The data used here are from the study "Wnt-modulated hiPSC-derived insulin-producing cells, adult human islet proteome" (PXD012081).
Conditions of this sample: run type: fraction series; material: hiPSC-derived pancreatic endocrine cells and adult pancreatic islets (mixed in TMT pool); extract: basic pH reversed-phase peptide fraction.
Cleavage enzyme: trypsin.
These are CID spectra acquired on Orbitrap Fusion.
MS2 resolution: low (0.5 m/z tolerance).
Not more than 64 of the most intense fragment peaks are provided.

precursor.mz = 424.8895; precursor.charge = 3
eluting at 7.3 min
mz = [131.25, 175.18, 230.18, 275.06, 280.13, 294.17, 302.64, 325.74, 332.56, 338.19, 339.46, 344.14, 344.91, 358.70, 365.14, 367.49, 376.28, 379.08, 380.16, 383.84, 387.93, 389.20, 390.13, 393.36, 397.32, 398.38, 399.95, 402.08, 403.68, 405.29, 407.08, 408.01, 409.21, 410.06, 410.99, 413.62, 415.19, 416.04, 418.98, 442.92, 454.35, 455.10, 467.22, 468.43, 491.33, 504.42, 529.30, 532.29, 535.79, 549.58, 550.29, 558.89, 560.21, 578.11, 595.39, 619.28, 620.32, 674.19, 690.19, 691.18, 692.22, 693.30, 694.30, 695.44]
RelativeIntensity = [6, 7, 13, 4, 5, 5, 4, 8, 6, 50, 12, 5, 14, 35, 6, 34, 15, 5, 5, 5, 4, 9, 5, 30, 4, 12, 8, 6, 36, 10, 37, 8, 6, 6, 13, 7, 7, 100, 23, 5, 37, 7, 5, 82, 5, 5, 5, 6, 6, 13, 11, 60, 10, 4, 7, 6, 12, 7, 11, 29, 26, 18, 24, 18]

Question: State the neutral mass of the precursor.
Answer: M = (m/z − 1.00728) × 3 = 1271.647 Da.

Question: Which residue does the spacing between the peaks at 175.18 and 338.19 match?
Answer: Measured gap 163.01 versus residue mass 163.06: a match to tyrosine (Y).

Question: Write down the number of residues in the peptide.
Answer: Length: 7 residues.

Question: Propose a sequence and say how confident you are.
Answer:
1) (tmt)-YREQEYR (prob. 95%)

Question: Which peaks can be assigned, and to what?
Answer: {"y1": 175.18, "y2": 338.19, "b1": 393.36, "b4²⁺": 403.68, "precursor-H2O³⁺": 418.98, "y3": 467.22, "b5²⁺": 468.43, "b2 or b6²⁺": 549.58, "y4": 595.39}

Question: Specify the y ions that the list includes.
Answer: y1, y2, y3 and y4.

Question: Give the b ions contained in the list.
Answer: b1, b4 and b5.